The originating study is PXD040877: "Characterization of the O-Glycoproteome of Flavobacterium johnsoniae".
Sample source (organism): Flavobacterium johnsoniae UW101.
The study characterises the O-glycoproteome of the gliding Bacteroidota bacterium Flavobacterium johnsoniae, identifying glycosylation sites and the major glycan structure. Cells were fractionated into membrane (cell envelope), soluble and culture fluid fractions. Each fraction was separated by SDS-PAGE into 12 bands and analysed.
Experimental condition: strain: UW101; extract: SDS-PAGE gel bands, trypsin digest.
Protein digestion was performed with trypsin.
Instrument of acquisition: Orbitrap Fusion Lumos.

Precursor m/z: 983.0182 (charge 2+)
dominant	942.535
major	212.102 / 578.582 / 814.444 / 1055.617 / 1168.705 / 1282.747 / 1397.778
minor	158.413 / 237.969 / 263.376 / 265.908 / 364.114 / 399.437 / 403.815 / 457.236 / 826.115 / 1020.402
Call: ENPNIDNIIPLSNEVRK [0.90]
Mods: none
Elemental formula: C84H141N25O29
Mass error: -5.5 ppm
Explained intensity: 56%
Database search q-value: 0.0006
Ion assignments:
212.102 → int. NP
942.535 → y8+
1055.617 → y9+
1168.705 → y10+
1282.747 → y11+
1397.778 → y12+